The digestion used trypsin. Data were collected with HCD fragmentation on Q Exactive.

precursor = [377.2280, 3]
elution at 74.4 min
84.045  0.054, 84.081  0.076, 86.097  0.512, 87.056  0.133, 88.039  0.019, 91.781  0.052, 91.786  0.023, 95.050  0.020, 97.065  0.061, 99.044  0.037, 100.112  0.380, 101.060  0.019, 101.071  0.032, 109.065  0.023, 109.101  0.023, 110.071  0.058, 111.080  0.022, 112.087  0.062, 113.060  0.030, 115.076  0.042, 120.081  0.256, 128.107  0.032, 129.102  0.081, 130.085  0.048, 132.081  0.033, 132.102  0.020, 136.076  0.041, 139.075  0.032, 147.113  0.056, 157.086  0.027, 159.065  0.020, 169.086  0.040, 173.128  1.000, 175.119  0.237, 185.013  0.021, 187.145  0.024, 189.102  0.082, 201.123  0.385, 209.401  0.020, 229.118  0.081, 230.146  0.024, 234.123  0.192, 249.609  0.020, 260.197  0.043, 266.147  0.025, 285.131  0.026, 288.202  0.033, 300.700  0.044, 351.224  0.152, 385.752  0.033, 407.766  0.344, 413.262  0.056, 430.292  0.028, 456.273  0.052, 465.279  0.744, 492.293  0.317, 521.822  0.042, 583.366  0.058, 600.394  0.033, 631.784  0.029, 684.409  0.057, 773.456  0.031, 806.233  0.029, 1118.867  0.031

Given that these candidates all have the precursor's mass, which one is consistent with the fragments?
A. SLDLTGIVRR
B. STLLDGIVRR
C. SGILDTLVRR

A

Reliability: very high
Explained peaks:
y1+ 175.12
y3+ 430.29
y5+ 600.39
y5++ 300.70
y6++ 351.22
y7++ 407.77
y8++ 465.28
y9++ 521.82
b2+ 201.12
y3-NH3+ 413.26
y5-NH3+ 583.37
y6-NH3+ 684.41
y8-H2O++ 456.27
a2+ 173.13
LD internal 229.12
imm. L/I 86.10
imm. D 88.04
imm. R-NH3 112.09